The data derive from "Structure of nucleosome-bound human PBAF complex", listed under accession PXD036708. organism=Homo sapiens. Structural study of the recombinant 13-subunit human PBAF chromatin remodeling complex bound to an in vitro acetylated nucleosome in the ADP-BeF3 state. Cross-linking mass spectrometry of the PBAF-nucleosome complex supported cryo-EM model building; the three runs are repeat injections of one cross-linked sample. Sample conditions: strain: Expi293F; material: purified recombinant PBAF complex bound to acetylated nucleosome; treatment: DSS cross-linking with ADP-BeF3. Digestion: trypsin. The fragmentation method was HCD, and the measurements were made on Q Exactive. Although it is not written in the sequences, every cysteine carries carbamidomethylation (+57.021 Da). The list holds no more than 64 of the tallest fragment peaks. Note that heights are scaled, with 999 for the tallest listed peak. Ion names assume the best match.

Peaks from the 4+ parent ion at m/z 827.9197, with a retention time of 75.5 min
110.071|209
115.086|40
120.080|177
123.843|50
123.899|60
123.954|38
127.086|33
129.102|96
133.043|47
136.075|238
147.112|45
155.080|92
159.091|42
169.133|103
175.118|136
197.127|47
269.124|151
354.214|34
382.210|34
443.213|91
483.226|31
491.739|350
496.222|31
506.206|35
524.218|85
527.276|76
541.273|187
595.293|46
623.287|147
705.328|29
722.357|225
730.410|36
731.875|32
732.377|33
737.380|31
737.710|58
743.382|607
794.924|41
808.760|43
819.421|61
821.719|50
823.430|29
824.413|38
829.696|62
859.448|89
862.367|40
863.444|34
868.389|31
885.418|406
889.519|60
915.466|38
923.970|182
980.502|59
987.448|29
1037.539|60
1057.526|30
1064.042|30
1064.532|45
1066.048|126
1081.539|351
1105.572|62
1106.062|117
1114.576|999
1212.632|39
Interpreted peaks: 147.11: y1 +K | 730.41: y11²⁺ | 794.92: y12²⁺ +E | 859.45: y13²⁺ +E | 923.97: y14²⁺ +E | 980.50: y15²⁺ +L | 1037.54: y16²⁺ +N | 1066.05: y17²⁺ +G | 1114.58: y18²⁺ +P | 743.38: y18³⁺ | 1212.63: y20²⁺ +PV | 808.76: y20³⁺ | 524.22: b5 | 623.29: b6 +V | 722.36: b7 +V | 885.42: b8 +Y | 443.21: b8²⁺ | 491.74: b9²⁺ +P | 1081.54: b10 +V | 541.27: b10²⁺ | 731.88: b14²⁺ | 129.10: y1-H2O | 1057.53: y17-NH3²⁺ | 1105.57: y18-H2O²⁺ | 1106.06: y18-NH3²⁺ | 506.21: b5-H2O | 705.33: b7-NH3 | 868.39: b8-NH3 | 483.23: b9-NH3²⁺ | 1064.53: b10-NH3 | 595.29: a6 | 823.43: prec-H2O⁴⁺ | 127.09: internal PG-CO | 155.08: internal PG | 169.13: internal PV-CO | 197.13: internal PV | 269.12: internal PGN | 382.21: internal PGNL | 110.07: H immonium | 136.08: Y immonium | 159.09: W immonium | 732.38: b14²⁺+i
Candidate sequences: {"NNASHVVYPVPGNLEEEEWVRPVM[Oxidation]KRDK": 0.90}
Mods: oxidation on M24
Calculated monoisotopic mass: 3307.6408 Da
Explained intensity: 82%
Species: Homo sapiens
Measured neutral mass: 3307.650 Da